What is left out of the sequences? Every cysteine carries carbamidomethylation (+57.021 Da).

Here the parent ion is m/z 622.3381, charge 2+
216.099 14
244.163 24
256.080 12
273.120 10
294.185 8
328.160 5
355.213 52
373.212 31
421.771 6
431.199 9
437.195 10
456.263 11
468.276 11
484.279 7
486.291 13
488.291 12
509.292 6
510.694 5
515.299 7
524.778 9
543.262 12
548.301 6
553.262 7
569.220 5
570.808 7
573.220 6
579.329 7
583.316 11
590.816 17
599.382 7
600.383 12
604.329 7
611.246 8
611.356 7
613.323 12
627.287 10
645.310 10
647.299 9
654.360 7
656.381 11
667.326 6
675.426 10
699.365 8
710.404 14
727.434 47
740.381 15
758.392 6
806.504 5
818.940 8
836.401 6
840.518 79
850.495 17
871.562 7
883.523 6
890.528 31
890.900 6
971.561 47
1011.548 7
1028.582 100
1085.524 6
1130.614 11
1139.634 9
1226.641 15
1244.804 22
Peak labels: y2 at 244.16, y3 at 373.21, y4 at 486.29, y5 at 599.38, y6 at 727.43, y7 at 840.52, y8 at 971.56, y9 at 1028.58, b2 at 216.10, b3 at 273.12, b6 at 645.31, b7 at 758.39, y4-H2O at 468.28, y6-NH3 at 710.40, y6-H2O 2+ at 355.21, y9-NH3 at 1011.55, b6-H2O at 627.29, b7-H2O at 740.38, precursor-H2O 2+ at 613.32, internal QIIE at 484.28
Leading candidate: NTGMLQIIEPK 99%
Theoretical neutral mass: 1242.6642 Da
Mass error: -2.1 ppm
Backbone bonds with an ion: 8 of 10
Observed mass: 1242.662 Da
Residues the ladder does not order: N1-T2, P10-K11

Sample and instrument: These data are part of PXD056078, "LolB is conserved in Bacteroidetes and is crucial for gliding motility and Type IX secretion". Source species: Flavobacterium johnsoniae. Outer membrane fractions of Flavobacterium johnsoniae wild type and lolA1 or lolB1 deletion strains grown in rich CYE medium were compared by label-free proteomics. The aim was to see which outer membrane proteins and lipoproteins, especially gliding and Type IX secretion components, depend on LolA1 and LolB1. Proteins were cut into peptides with trypsin. For these measurements the instrument was timsTOF Pro.